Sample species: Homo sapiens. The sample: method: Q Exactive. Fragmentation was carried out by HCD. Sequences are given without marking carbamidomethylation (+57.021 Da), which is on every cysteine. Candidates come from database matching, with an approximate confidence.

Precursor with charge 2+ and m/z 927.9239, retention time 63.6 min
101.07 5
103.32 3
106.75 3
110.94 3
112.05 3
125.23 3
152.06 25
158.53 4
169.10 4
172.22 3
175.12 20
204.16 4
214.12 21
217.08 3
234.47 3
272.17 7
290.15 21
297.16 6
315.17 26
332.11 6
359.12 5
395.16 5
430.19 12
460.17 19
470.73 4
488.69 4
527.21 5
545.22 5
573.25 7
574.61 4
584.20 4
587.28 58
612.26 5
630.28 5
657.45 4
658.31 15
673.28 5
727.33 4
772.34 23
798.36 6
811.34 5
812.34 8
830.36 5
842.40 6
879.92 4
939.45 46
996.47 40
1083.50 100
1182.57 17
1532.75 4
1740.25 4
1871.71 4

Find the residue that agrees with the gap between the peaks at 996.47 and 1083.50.
Measured gap 87.03 versus residue mass 87.03: a match to serine (S).

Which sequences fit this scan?
* (+43.01)-GLTDDQVSGPPSAPAEDR: firm, 99%

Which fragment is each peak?
immonium Q: 101.07
AP internal: 169.10
y1: 175.12
b2: 214.12
TD internal: 217.08
y2: 290.15
b3-H2O: 297.16
b3: 315.17
TDD internal: 332.11
DDQ internal: 359.12
b4: 430.19
TDDQ internal: 460.17
b5-H2O: 527.21
b5: 545.22
y5: 587.28
y6: 658.31
b6: 673.28
y7-H2O: 727.33
b7: 772.34
y8: 842.40
y9: 939.45
y10: 996.47
y11: 1083.50
y12: 1182.57

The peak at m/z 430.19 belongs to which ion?
The peak at m/z 430.19 belongs to b4, i.e. the first 4 residues (GLTD), charge 1+.

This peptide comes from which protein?
Protein TFG (TFG, Q92734), residues 186 to 203.

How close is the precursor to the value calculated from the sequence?
m/z calculated: 927.9269. Resulting error: -3.2 ppm.

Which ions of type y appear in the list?
y1, y2, y5, y6, y8, y9, y10, y11 and y12.